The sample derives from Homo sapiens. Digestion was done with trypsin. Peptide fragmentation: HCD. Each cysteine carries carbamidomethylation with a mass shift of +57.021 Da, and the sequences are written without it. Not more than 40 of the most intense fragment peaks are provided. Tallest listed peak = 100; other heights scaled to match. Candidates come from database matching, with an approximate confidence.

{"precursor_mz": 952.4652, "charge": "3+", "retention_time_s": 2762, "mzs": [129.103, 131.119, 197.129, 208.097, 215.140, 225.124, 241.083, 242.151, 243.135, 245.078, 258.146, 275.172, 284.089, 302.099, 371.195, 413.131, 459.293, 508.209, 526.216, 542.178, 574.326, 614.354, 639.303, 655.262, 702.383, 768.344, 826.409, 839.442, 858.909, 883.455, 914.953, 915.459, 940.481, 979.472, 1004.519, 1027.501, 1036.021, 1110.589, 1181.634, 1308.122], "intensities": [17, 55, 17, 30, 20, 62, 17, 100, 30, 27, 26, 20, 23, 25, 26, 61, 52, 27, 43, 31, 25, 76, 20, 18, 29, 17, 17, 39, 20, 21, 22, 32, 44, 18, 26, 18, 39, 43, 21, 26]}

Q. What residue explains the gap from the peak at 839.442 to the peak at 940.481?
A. The spacing comes out at 101.039. That corresponds to threonine (T), residue mass 101.048.

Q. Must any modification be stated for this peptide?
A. Yes, as follows: oxidation on M15.

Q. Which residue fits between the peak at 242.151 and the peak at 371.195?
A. The observed gap, 129.044, agrees with the residue mass of glutamate (E), 129.043.

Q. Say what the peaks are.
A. 275.17: y2 +QK | 459.29: y4 +AL | 574.33: y5 +D | 702.38: y6 +Q | 839.44: y7 +H | 940.48: y8 +T | 1110.59: y10 +GL | 1181.63: y11 +A | 914.95: y17++ | 979.47: y18++ +E | 1036.02: y19++ +L | 242.15: b2 +LQ | 371.20: b3 +E | 1027.50: b9 | 129.10: y1-H2O | 258.15: y2-NH3 | 225.12: b2-NH3 | 526.22: b5-NH3 | 655.26: b6-NH3 | 768.34: b7-NH3 | 197.13: internal-LT-H2O | 215.14: internal-LT | 243.14: internal-EI | 245.08: internal-DE | 284.09: internal-EGD-H2O | 302.10: internal-EGD | 915.46: y17++ M+1

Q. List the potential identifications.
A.
#1 LQEGDEILELNGESM[Oxidation]AGLTHQDALQK | 99%

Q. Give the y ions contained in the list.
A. y2, y4, y5, y6, y7, y8, y10, y11, y17, y18 and y19.